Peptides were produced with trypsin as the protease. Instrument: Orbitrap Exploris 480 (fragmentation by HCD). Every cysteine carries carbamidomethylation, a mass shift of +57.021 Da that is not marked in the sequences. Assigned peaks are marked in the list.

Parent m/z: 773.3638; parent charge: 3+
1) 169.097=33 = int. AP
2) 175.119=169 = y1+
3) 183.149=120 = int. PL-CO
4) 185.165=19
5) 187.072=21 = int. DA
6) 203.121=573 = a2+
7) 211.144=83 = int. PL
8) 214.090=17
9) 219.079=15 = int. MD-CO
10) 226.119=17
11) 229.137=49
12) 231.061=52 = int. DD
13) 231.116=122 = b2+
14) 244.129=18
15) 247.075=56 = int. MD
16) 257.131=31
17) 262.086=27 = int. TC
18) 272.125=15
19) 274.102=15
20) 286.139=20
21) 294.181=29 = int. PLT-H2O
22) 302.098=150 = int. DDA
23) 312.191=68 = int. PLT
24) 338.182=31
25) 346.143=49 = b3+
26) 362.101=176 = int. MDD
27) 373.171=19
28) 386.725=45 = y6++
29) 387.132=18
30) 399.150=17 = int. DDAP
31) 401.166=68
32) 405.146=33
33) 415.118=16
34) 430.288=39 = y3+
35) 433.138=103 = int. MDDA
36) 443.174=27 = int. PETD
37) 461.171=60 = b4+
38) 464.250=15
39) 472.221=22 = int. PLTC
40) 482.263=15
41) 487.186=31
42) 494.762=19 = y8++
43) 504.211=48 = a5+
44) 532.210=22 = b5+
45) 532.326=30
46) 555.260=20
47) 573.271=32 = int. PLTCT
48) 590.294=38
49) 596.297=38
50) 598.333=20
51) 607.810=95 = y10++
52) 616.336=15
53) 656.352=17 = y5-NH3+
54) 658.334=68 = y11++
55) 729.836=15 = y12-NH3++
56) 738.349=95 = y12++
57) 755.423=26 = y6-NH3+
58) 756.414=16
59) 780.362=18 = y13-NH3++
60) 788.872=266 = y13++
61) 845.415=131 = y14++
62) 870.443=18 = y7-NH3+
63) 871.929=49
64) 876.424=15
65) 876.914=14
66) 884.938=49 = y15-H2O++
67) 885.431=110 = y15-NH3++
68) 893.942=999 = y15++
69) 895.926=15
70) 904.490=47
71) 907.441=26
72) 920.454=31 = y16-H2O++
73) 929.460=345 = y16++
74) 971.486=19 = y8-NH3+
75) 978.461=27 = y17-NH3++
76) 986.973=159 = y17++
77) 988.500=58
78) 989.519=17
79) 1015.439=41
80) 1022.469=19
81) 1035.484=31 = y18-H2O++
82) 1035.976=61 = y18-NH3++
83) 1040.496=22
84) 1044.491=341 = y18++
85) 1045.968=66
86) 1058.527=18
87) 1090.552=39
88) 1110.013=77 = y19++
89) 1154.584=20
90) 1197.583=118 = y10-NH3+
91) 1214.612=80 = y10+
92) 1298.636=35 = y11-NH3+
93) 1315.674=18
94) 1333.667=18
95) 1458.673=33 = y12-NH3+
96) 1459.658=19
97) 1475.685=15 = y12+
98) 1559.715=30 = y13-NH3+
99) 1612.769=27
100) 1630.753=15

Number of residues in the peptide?
Number of residues: 20.

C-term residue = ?
That is arginine (R).

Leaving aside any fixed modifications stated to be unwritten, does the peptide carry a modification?
No modification to report.

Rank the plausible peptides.
VMDDAPLTCTPETDVNEVRR (0.99)

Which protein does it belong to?
CBS domain-containing protein (Rmet_1135, Q1LPA5), residues 74 to 93.

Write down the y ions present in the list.
y1, y3, y6, y8, y10, y11, y12, y13, y14, y15, y16, y17, y18 and y19.